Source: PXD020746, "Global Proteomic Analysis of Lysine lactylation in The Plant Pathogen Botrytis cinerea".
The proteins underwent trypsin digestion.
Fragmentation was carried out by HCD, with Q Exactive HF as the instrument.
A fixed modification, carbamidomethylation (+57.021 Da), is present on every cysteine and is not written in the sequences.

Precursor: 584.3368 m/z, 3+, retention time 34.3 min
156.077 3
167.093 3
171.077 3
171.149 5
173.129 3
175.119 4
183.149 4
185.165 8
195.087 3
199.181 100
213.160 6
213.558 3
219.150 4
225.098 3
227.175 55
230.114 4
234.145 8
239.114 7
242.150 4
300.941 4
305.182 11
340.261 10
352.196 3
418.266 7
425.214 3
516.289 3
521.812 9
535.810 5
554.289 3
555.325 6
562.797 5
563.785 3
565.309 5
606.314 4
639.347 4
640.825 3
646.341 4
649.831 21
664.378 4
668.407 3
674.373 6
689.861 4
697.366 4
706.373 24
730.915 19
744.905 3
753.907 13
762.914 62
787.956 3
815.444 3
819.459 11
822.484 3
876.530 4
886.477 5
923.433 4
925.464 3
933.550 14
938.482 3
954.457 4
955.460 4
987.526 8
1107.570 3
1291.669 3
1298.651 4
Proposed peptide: IILLSSHTAM(ox)LHLASK (almost certain)
Formula: C78H135N21O22S
Monoisotopic mass: 1749.9811 Da
Precursor mass error: +4.2 ppm
Bonds covered: 14 of 15
Observed mass: 1749.989 Da
Fragment annotation: a2+ (199.181), int. SH (225.098), b2+ (227.175), y2+ (234.145), int. HT (239.114), y3+ (305.182), b3+ (340.261), y4+ (418.266), int. LSSH (425.214), y10-NH3++ (554.289), y5+ (555.325), y10++ (562.797), y11++ (606.314), y12-H2O++ (640.825), y12++ (649.831), y6+ (668.407), y13-CH4SO++ (674.373), y13-H2O++ (697.366), y13++ (706.373), y14-CH4SO++ (730.915), y14-H2O++ (753.907), y14++ (762.914), y7+ (815.444), y15++ (819.459), y8-CH4SO+ (822.484), y8+ (886.477), y9+ (987.526), y10-NH3+ (1107.570), y12+ (1298.651)